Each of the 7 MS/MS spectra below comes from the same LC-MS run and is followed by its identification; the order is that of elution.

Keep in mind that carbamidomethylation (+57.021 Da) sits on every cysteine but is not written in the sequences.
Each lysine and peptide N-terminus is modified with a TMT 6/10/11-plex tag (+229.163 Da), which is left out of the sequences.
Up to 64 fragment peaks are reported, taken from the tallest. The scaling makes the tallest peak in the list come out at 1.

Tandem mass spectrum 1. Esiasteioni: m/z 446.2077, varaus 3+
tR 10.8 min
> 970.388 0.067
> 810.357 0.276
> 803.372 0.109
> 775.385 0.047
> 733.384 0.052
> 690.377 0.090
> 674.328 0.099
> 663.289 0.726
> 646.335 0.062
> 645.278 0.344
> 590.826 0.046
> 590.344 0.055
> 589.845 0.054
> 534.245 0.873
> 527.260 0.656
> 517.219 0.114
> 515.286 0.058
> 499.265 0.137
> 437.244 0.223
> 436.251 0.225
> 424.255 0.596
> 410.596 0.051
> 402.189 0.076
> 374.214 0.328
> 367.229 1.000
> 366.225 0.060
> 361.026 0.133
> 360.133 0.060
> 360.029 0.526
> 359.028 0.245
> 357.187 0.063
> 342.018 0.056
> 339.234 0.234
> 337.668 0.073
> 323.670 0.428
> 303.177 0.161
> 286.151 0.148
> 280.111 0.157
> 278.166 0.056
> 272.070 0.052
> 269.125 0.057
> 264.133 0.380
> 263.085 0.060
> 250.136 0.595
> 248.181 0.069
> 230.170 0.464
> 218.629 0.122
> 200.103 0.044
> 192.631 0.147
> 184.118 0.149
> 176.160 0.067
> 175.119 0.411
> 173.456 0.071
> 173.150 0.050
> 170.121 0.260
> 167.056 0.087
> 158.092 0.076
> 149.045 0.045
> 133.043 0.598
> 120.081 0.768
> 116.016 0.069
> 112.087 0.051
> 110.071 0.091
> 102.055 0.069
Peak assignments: y1 (175.119); y2 (303.177); y3 (374.214); y4 (534.245); y5 (663.289); y6 (810.357); y7 (970.388); b1 (367.229); b1^2+ (184.118); b2 (527.260); b2^2+ (264.133); b3 (674.328); b3^2+ (337.668); b4 (803.372); b4^2+ (402.189); y1-17 (158.092); y2-17 (286.151); y3-17 (357.187); y4-17 (517.219); y5-18 (645.278); a1 (339.234); a2 (499.265); a3 (646.335); internal AQ (200.103); internal CAQ (360.133); immonium E (102.055); immonium H (110.071); immonium R-17 (112.087); immonium F (120.081); immonium C(cam) (133.043); whole tag (230.170)
Call: HCFECAQR
Estimated confidence: near certain, 99%
Chemical formula: C52[13C]4H86N17[15N]O16S2 | Organism: Homo sapiens

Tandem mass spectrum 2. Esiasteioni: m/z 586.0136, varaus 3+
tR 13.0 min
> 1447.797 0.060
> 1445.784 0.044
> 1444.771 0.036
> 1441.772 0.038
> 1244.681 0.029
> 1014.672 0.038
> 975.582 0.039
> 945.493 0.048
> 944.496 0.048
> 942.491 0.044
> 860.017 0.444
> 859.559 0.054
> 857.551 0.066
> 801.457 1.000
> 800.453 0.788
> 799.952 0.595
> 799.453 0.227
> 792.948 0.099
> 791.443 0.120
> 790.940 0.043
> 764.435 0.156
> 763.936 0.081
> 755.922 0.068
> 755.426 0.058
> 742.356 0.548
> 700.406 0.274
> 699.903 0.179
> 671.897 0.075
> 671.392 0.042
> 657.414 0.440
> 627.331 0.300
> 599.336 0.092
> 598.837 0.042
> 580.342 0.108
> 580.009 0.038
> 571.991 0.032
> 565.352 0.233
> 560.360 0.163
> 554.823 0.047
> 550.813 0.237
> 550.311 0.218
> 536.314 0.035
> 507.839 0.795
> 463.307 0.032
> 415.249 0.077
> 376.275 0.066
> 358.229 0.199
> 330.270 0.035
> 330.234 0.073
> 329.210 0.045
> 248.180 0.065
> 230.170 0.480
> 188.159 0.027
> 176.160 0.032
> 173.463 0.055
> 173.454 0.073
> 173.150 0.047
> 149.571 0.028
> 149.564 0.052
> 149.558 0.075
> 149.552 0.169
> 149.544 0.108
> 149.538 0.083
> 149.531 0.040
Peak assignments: y1 (376.275); y2 (463.307); y3 (560.360); y4 (657.414); y4^2+ (329.210); y5 (1014.672); y5^2+ (507.839); y6^2+ (565.352); y8^2+ (671.392); y9^2+ (699.903); b1 (358.229); b2 (415.249); b4 (627.331); b5 (742.356); b6^2+ (550.311); b7^2+ (598.837); a1 (330.234); a4 (599.336); prec-18^3+ (580.009); prec-17^3+ (580.342); whole tag (230.170); b6^2+ M+1 (550.813); y9^2+ M+1 (700.406)
Call: QGPDDKPPSK
Estimated confidence: near certain, 99%
Chemical formula: C69[13C]12H133N16[15N]3O23 | Organism: Homo sapiens

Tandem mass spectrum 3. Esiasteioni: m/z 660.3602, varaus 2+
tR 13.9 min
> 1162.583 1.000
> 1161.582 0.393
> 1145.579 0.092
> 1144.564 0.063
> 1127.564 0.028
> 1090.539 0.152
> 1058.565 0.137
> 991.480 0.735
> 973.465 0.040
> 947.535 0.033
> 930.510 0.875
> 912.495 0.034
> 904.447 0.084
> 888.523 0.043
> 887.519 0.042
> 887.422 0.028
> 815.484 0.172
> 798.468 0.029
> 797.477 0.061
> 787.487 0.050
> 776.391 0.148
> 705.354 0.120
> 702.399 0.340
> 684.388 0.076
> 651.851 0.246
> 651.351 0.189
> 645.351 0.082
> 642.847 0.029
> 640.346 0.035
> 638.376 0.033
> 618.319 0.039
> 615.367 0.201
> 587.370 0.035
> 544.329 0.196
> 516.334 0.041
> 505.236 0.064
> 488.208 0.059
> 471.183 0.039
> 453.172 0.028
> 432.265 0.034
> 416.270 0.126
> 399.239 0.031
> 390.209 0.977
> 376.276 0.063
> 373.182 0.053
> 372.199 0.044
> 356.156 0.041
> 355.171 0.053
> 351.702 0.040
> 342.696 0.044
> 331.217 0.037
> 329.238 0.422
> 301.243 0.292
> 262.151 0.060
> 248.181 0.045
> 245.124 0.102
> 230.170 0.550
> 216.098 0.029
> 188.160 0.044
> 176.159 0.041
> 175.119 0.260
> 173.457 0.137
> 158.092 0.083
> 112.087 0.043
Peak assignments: y1 (175.119); y2 (262.151); y3 (390.209); y4 (505.236); y5 (618.319); y6 (705.354); y7 (776.391); y8 (904.447); y9 (991.480); b1 (329.238); b2 (416.270); b3 (544.329); b4 (615.367); b5 (702.399); b6 (815.484); b7 (930.510); b8 (1058.565); y1-17 (158.092); y2-17 (245.124); y3-18 (372.199); y3-17 (373.182); y4-17 (488.208); y8-17 (887.422); y9-18 (973.465); b5-18 (684.388); b6-18 (797.477); b7-18 (912.495); a1 (301.243); a3 (516.334); a4 (587.370); a6 (787.487); prec-18^2+ (651.351); prec-17^2+ (651.851); internal SQ (216.098); immonium R-17 (112.087); whole tag (230.170)
Call: VSQASIDQSR
Estimated confidence: near certain, 99%
Chemical formula: C51[13C]4H95N16[15N]O20 | Organism: Homo sapiens

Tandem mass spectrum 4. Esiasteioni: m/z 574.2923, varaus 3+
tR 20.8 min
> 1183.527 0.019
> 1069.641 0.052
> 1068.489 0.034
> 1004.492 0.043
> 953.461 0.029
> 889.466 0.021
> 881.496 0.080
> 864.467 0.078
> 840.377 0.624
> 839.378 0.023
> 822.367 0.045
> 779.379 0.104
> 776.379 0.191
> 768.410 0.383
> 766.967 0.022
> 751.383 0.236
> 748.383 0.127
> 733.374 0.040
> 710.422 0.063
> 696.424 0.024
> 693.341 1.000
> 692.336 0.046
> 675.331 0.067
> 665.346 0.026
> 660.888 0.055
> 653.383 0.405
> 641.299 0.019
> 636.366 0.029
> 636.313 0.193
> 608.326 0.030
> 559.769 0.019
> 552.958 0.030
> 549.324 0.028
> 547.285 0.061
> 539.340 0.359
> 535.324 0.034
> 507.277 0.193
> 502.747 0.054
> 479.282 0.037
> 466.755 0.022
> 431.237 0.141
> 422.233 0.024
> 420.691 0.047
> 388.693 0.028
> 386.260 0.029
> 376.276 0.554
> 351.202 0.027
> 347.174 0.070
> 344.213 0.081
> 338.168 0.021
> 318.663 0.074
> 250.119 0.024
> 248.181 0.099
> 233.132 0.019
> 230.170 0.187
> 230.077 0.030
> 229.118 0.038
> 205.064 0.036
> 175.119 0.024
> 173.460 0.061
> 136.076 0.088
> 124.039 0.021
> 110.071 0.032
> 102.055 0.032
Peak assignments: y1 (376.276); y2 (539.340); y3 (653.383); y4 (768.410); y5 (881.496); b1 (344.213); b2 (507.277); b4 (693.341); b5 (840.377); b6 (953.461); b7 (1068.489); y4-17 (751.383); y5-17 (864.467); b4-18 (675.331); b5-64 (776.379); b5-18 (822.367); b6-64 (889.466); b7-64 (1004.492); a2 (479.282); a3 (608.326); a4 (665.346); prec-64^3+ (552.958); internal GM[Oxidation] (205.064); internal ID (229.118); internal DN (230.077); immonium E (102.055); immonium Y (136.076); whole tag (230.170)
Call: NYEGM[Oxidation]IDNYK
Estimated confidence: near certain, 99%
Chemical formula: C70[13C]8H119N15[15N]2O24S | Organism: Homo sapiens

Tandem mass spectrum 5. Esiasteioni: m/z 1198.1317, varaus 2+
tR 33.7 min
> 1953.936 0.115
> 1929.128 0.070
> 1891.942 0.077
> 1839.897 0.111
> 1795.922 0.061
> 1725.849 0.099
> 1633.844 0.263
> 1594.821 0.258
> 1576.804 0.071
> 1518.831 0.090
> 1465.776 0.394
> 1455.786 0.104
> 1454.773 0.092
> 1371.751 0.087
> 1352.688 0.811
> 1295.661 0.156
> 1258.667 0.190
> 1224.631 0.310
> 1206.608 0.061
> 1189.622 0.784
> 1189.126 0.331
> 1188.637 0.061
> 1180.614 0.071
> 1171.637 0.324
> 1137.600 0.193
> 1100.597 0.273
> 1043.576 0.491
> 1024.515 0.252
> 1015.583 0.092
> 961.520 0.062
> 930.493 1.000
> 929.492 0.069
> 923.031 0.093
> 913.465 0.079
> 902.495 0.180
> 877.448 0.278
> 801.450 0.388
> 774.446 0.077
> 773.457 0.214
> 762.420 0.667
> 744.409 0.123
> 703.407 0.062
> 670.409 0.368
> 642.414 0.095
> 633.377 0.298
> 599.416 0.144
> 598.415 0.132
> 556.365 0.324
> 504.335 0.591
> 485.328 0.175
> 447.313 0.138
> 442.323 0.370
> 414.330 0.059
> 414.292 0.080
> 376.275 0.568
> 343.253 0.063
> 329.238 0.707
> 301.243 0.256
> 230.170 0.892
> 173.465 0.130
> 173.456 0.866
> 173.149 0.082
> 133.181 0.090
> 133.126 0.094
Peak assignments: y1 (376.275); y2 (447.313); y3 (504.335); y4 (633.377); y5 (762.420); y6 (877.448); y7 (1024.515); y8 (1137.600); y9 (1224.631); y10 (1295.661); y11 (1352.688); y12 (1465.776); y13 (1594.821); y14 (1725.849); y15 (1839.897); y16 (1953.936); b1 (329.238); b2 (442.323); b3 (556.365); b4 (670.409); b5 (801.450); b6 (930.493); b7 (1043.576); b8 (1100.597); b9 (1171.637); b10 (1258.667); b11 (1371.751); b12 (1518.831); b13 (1633.844); b15 (1891.942); y5-18 (744.409); y13-18 (1576.804); b6-17 (913.465); a1 (301.243); a2 (414.330); a4 (642.414); a5 (773.457); a6 (902.495); a7 (1015.583); prec-18^2+ (1189.126); prec-17^2+ (1189.622); whole tag (230.170)
Call: VLNNMEIGASLFDEEGAK
Estimated confidence: near certain, 99%
Chemical formula: C99[13C]8H173N23[15N]2O34S | Organism: Homo sapiens

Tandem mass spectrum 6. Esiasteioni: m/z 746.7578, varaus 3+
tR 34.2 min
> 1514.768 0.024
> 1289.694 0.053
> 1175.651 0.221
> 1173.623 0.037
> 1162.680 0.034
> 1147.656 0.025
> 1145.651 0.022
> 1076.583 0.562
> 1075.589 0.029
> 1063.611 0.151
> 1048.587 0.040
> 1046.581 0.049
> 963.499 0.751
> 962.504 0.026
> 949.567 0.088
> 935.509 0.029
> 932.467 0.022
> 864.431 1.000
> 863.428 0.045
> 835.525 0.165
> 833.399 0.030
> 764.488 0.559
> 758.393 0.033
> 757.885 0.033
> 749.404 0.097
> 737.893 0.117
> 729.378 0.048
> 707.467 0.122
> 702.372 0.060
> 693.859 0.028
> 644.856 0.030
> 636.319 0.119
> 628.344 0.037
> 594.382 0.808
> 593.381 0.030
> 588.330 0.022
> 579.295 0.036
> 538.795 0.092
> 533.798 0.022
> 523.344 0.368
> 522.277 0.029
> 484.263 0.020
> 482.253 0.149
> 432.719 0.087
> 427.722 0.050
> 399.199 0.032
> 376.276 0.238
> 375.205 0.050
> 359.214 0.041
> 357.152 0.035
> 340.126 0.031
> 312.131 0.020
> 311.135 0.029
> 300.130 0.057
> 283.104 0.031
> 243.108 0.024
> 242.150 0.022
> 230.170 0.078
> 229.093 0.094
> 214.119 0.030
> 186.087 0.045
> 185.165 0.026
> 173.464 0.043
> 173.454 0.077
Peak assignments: y1 (376.276); y2 (523.344); y3 (594.382); y4 (707.467); y5 (764.488); y6 (835.525); y7 (949.567); y8 (1063.611); y9 (1162.680); b1 (359.214); b2 (522.277); b3 (579.295); b4 (636.319); b5 (749.404); b6 (864.431); b7 (963.499); b8 (1076.583); b9 (1175.651); b10 (1289.694); y8-17 (1046.581); y9-17 (1145.651); b13-17 (1514.768); a7 (935.509); a8 (1048.587); a9 (1147.656); internal NA (186.087); internal VN (214.119); internal NN (229.093); internal AGI (242.150); internal NAG (243.108); internal NNA (300.130); internal NNAG (357.152); internal VNNA (399.199); whole tag (230.170)
Call: EYGGLDVLVNNAGIAFK
Estimated confidence: near certain, 99%
Chemical formula: C97[13C]8H166N22[15N]2O29 | Organism: Homo sapiens

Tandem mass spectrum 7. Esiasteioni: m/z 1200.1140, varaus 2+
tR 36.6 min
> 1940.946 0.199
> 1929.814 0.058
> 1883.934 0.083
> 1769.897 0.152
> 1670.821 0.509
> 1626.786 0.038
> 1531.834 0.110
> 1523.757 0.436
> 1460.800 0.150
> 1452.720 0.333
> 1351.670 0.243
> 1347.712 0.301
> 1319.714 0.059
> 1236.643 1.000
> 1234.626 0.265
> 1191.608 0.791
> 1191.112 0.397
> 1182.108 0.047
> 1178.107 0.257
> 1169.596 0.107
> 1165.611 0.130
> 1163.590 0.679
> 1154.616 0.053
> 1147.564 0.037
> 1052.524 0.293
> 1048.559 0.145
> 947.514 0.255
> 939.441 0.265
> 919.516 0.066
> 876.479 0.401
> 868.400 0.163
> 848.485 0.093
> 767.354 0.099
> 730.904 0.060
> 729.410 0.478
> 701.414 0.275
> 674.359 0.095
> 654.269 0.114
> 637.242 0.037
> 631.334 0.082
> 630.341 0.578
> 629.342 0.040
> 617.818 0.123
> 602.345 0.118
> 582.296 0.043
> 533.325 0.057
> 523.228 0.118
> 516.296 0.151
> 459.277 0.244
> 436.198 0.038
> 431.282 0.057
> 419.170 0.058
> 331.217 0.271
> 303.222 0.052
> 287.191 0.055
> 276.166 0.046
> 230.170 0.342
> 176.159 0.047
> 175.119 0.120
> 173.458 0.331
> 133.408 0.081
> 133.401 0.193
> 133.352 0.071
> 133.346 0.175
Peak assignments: y1 (175.119); y2 (276.166); y3 (436.198); y4 (523.228); y5 (654.269); y6 (767.354); y7 (868.400); y8 (939.441); y9 (1052.524); y10 (1165.611); y11 (1236.643); y12 (1351.670); y13 (1452.720); y14 (1523.757); y15 (1670.821); y16 (1769.897); y17 (1883.934); y18 (1940.946); b1 (331.217); b2 (459.277); b3 (516.296); b4 (630.341); b5 (729.410); b6 (876.479); b7 (947.514); b8 (1048.559); b9 (1163.590); b10 (1234.626); b11 (1347.712); b12 (1460.800); b13 (1531.834); y3-17 (419.170); y5-17 (637.242); a1 (303.222); a2 (431.282); a4 (602.345); a5 (701.414); a6 (848.485); a7 (919.516); a11 (1319.714); prec-18^2+ (1191.112); prec-17^2+ (1191.608); whole tag (230.170)
Call: TQGNVFATDAILATLMSCTR
Estimated confidence: near certain, 99%
Chemical formula: C99[13C]4H172N27[15N]O33S2 | Organism: Homo sapiens

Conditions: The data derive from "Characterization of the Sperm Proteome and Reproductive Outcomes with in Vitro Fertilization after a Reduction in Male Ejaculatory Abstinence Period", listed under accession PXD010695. The specimen is from Homo sapiens. The sample: material: sperm from semen; clinical group: normal. Protease used: trypsin. Instrument: Orbitrap Fusion (fragmentation by HCD).